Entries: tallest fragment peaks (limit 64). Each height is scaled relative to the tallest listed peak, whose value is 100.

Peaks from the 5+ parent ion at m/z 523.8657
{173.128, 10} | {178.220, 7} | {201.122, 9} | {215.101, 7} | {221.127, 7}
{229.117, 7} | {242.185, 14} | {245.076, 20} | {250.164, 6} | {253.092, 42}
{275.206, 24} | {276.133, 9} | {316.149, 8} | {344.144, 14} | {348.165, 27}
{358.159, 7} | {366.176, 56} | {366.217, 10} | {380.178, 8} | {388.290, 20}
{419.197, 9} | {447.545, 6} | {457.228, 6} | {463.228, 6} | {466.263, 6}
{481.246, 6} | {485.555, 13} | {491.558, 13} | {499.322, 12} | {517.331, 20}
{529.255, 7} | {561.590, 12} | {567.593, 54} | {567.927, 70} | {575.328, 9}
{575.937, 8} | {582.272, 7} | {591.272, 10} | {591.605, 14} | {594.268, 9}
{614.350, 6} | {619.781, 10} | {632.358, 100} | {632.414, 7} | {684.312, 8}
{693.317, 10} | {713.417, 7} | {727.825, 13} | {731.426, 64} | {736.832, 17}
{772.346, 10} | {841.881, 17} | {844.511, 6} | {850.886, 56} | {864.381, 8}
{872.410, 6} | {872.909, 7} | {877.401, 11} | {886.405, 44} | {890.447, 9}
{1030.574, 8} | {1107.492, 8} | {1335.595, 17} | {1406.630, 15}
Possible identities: {"HDIPMKDYHTFSLDALVDELKK": 0.99}
Error: -6.9 ppm | Explained intensity: 84% | Cleavages seen: 16 of 21 | Protein: Chromosome segregation protein (Fjoh_2587, A5FGQ3) | Measured neutral mass: 2614.292 Da | Order not fixed by the main ion series: H1-D2, K6-D7, Y8-T10
Assignments:
{173.128, 10} = SL-28 internal | {178.220, 7} = ? | {201.122, 9} = SL internal | {215.101, 7} = VD internal | {221.127, 7} = ?
{229.117, 7} = DI internal | {242.185, 14} = LK internal | {245.076, 20} = DE internal | {250.164, 6} = y4-18^2 | {253.092, 42} = b2
{275.206, 24} = y2 | {276.133, 9} = ? | {316.149, 8} = SLD internal | {344.144, 14} = VDE internal | {348.165, 27} = b3-18
{358.159, 7} = DEL internal | {366.176, 56} = b3 | {366.217, 10} = y6^2 | {380.178, 8} = ? | {388.290, 20} = y3
{419.197, 9} = b7^2 | {447.545, 6} = ? | {457.228, 6} = LVDE internal | {463.228, 6} = b4 | {466.263, 6} = ?
{481.246, 6} = ? | {485.555, 13} = ? | {491.558, 13} = b12^3 | {499.322, 12} = y4-18 | {517.331, 20} = y4
{529.255, 7} = b13^3 | {561.590, 12} = ? | {567.593, 54} = b14^3 | {567.927, 70} = b14^3 M+1 | {575.328, 9} = ?
{575.937, 8} = ? | {582.272, 7} = ? | {591.272, 10} = b15^3 | {591.605, 14} = b15^3 M+1 | {594.268, 9} = b5
{614.350, 6} = y5-18 | {619.781, 10} = b10^2 | {632.358, 100} = y5 | {632.414, 7} = ? | {684.312, 8} = b11-18^2
{693.317, 10} = b11^2 | {713.417, 7} = y6-18 | {727.825, 13} = b12-18^2 | {731.426, 64} = y6 | {736.832, 17} = b12^2
{772.346, 10} = PMKDYH internal | {841.881, 17} = b14-18^2 | {844.511, 6} = y7 | {850.886, 56} = b14^2 | {864.381, 8} = ?
{872.410, 6} = ? | {872.909, 7} = ? | {877.401, 11} = b15-18^2 | {886.405, 44} = b15^2 | {890.447, 9} = ?
{1030.574, 8} = y9 | {1107.492, 8} = ? | {1335.595, 17} = ? | {1406.630, 15} = ?

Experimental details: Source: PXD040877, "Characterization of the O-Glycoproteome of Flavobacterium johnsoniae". This one is from Flavobacterium johnsoniae UW101. Conditions of this sample: strain: UW101; material: soluble fraction; extract: SDS-PAGE gel bands, trypsin digest. For digestion, trypsin was used. What were the spectra measured on? Orbitrap Fusion Lumos.